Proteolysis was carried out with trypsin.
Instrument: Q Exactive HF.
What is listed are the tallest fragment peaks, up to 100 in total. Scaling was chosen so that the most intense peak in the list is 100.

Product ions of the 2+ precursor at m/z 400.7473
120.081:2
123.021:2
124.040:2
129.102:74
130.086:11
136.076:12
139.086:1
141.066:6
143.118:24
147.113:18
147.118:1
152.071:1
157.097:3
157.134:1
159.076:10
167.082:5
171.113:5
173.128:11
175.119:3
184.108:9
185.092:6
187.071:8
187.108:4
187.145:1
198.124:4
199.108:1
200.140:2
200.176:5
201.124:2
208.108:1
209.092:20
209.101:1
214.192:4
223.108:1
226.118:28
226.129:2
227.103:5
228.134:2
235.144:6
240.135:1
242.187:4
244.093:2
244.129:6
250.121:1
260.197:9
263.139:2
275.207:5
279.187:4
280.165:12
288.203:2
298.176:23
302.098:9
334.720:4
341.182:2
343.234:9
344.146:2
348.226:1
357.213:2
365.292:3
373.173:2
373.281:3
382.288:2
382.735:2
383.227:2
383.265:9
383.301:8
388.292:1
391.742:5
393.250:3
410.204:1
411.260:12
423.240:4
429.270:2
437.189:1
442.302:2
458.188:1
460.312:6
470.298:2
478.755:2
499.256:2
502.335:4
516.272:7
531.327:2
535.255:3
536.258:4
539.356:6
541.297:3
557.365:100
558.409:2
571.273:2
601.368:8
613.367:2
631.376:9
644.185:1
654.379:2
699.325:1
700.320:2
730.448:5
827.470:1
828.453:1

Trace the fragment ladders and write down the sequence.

The precursor m/z of 400.7473 at charge 2+ translates to a neutral mass of 799.480 Da.

y series, read from the C-terminus, starting from water plus a proton (19.018):
y1 147.113: +128.095 = K
y2 260.197: +113.084 = L/I
y3 373.281: +113.084 = L/I
y4 460.312: +87.031 = S
y5 557.365: +97.053 = P
Subtract the last y ion from the whole peptide (MH+): 243.12 = perhaps D + K, or R + S (order unknown)

b series, read from the N-terminus, beginning at a proton (1.007):
b2 244.129: +243.122 = perhaps D + K, or R + S (order unknown)
b3 341.182: +97.053 = P
b5 541.297: +200.115 = perhaps L/I + S, or T + V (order unknown)
b6 654.379: +113.082 = L/I
Remainder from the last b ion to MH+ minus water: 128.10 = K

Result: {243.122}PSLLK, incomplete where a mass is shown. L stands for leucine or isoleucine, which have the same mass.

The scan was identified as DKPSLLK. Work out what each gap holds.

DK accounts for the 243.122 gap (calc. 243.122).
The whole peptide comes to 799.480 Da, against 799.480 measured.

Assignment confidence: confident
Labelled peaks:
147.113: y1
260.197: y2
373.281: y3
460.312: y4
557.365: y5
279.187: y5++
343.234: y6++
244.129: b2
341.182: b3
541.297: b5
654.379: b6
129.102: y1-H2O
130.086: y1-NH3
242.187: y2-H2O
442.302: y4-H2O
539.356: y5-H2O
334.720: y6-NH3++
226.118: b2-H2O
227.103: b2-NH3
410.204: b4-H2O
391.742: p-H2O++
280.165: internal PSL-H2O
298.176: internal PSL
411.260: internal PSLL